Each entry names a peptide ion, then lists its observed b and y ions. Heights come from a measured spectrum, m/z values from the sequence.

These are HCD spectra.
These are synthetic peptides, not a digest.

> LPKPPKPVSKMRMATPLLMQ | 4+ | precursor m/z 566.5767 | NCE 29
147.076 ... 100 [y1],
937.049 ... 52 [b17^2],
625.035 ... 43 [b17^3],
993.591 ... 35 [b18^2],
278.117 ... 28 [y2],
662.730 ... 26 [b18^3],
587.341 ... 25 [b16^3],
831.981 ... 12 [b15^2],
211.144 ... 9 [b2],
339.239 ... 8 [b3],
554.990 ... 7 [b15^3],
717.405 ... 6 [y19^3],
530.786 ... 5 [y9^2],
880.507 ... 4 [b16^2],
702.385 ... 2 [y6],
642.356 ... 2 [y17^3],
391.201 ... 2 [y3],
521.307 ... 1 [b14^3],
504.285 ... 1 [y4]

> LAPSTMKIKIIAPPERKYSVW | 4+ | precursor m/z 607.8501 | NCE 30
748.757 ... 100 [y19^3],
716.406 ... 34 [y18^3],
185.128 ... 30 [b2],
581.306 ... 27 [y9^2],
205.097 ... 21 [y1],
542.333 ... 17 [b10^2],
687.396 ... 14 [y17^3],
772.436 ... 11 [y20^3],
673.367 ... 9 [y11^2],
729.909 ... 9 [y12^2],
616.825 ... 8 [y10^2],
1161.605 ... 7 [y9],
1083.659 ... 7 [b10],
850.498 ... 6 [y14^2],
914.546 ... 6 [y15^2],
1064.552 ... 4 [y8],
653.713 ... 4 [y16^3],
793.956 ... 4 [y13^2],
529.640 ... 3 [y13^3],
1074.106 ... 3 [y18^2],
304.166 ... 3 [y2],
485.791 ... 2 [b9^2],
1030.590 ... 2 [y17^2]

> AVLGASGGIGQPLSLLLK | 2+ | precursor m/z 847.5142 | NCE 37
783.534 ... 100 [y7],
171.113 ... 83 [b2],
968.614 ... 52 [y9],
573.397 ... 33 [y5],
1282.773 ... 23 [y13],
260.197 ... 22 [y2],
373.281 ... 22 [y3],
1195.741 ... 21 [y12],
486.365 ... 19 [y4],
147.113 ... 18 [y1],
1138.719 ... 14 [y11],
341.218 ... 12 [b4],
1410.832 ... 12 [y15],
613.330 ... 11 [b8],
412.255 ... 10 [b5],
284.197 ... 7 [b3],
1353.810 ... 6 [y14],
1081.698 ... 6 [y10],
556.309 ... 5 [b7],
726.414 ... 3 [b9],
598.374 ... 2 [y12^2]